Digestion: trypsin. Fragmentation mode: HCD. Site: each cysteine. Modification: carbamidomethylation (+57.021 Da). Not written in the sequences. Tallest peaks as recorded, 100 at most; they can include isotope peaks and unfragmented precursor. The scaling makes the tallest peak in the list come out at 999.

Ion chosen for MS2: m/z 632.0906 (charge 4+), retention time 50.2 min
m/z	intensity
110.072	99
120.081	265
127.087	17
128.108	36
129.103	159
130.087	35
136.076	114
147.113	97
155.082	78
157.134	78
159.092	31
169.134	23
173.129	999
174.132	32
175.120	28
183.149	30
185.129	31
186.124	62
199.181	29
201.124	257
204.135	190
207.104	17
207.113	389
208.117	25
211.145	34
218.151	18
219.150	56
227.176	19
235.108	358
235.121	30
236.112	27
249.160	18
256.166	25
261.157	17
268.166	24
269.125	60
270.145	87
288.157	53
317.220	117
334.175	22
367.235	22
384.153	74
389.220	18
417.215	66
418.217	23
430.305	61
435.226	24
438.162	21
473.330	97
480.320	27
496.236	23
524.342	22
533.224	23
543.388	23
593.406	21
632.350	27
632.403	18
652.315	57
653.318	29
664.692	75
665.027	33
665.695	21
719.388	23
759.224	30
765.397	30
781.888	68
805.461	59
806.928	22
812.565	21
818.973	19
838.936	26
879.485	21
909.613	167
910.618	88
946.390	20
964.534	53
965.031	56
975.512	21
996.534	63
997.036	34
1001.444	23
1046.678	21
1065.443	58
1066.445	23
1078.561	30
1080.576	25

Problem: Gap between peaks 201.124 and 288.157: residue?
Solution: Delta = 87.033; match: serine (S) (residue mass 87.032).

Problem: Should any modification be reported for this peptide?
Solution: Modified: yes (oxidation on M12).

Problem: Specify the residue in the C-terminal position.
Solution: It is lysine (K).

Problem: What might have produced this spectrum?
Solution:
1. SLSFVPGNDAEM[Oxidation]SKHPGLVLILGK (confidence 99%)

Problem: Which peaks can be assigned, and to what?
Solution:
mz,ion
147.113,y1
204.135,y2
317.220,y3
430.305,y4
543.388,y5
812.565,y8
909.613,y9
1046.678,y10
996.534,y19^2
664.692,y19^3
201.124,b2
288.157,b3
435.226,b4
129.103,y1-H2O
130.087,y1-NH3
186.124,y2-H2O
964.534,y19-CH4SO^2
270.145,b3-H2O
417.215,b4-H2O
173.129,a2
127.087,internal PG-CO
155.082,internal PG
199.181,internal LI-CO
207.113,internal SF-CO
227.176,internal LI
235.108,internal SF
235.121,internal HP
268.166,internal PGL
269.125,internal PGN
334.175,internal SFV
367.235,internal PGLV
384.153,internal PGND
480.320,internal PGLVL
593.406,internal PGLVLI
110.072,imm(H)
120.081,imm(F)
174.132,a2 iso1
208.117,internal SF-CO iso1
236.112,internal SF iso1
418.217,b4-H2O iso1
665.027,y19^3 iso1
910.618,y9 iso1
965.031,y19-CH4SO^2 iso1
997.036,y19^2 iso1

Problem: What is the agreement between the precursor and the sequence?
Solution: The calculated m/z comes out at 632.0913, for an error of -1.0 ppm.

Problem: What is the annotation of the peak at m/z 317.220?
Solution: For m/z 317.220, the assignment is y3: the last 3 residues (LGK), charge 1+.

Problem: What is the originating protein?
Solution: AT-rich interactive domain-containing protein 1B (ARID1B, Q8NFD5, Homo sapiens), residues 2024 to 2047.

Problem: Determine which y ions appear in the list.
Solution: y1, y2, y3, y4, y5, y8, y9, y10 and y19.